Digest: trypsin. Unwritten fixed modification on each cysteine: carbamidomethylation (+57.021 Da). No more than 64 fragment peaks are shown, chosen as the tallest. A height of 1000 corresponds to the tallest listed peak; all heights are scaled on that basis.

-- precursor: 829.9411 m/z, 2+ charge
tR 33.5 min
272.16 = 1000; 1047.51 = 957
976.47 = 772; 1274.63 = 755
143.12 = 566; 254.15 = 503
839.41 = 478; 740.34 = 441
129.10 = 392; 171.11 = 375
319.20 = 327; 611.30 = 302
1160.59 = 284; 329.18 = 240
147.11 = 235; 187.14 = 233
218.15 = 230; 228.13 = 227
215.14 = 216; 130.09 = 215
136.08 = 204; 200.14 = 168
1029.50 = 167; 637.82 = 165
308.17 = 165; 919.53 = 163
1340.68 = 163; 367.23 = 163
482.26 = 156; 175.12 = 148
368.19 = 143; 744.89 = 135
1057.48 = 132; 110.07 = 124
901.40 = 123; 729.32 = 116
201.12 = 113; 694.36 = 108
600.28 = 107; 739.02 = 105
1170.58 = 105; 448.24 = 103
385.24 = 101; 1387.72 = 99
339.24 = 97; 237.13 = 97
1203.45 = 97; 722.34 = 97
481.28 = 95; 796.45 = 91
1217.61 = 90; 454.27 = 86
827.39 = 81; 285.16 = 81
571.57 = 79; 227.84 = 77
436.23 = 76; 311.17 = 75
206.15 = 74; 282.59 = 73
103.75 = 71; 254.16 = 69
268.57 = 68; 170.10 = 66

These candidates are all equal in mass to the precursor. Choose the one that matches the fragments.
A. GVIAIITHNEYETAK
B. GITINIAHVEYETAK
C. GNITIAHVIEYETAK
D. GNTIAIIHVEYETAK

It is B, GITINIAHVEYETAK. Matching the b and y ions to the spectrum gives 8 for A, 20 for B, 10 for C and 10 for D.

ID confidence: near certain
Interpreted peaks:
  272.16 b3
  1047.51 y9
  976.47 y8
  1274.63 y11
  143.12 a2
  254.15 b3-H2O
  839.41 y7
  740.34 y6
  129.10 y1-H2O
  171.11 b2
  319.20 y3
  611.30 y5
  1160.59 y10
  329.18 internal-TIN
  147.11 y1
  187.14 internal-IT-CO
  218.15 y2
  228.13 internal-IN
  215.14 internal-IT
  130.09 y1-NH3
  136.08 Imm-Y
  200.14 y2-H2O
  1029.50 y9-H2O
  637.82 y11^2
  308.17 internal-AHV
  919.53 b9
  1340.68 b12
  367.23 b4-H2O
  482.26 b5-NH3
  744.89 y13^2
  110.07 Imm-H
  201.12 y2-NH3
  694.36 y12^2
  448.24 y4
  385.24 b4
  1387.72 y12
  237.13 internal-HV
  722.34 y6-H2O
  481.28 b5-H2O
  436.23 internal-NIAH
  311.17 internal-TIN-H2O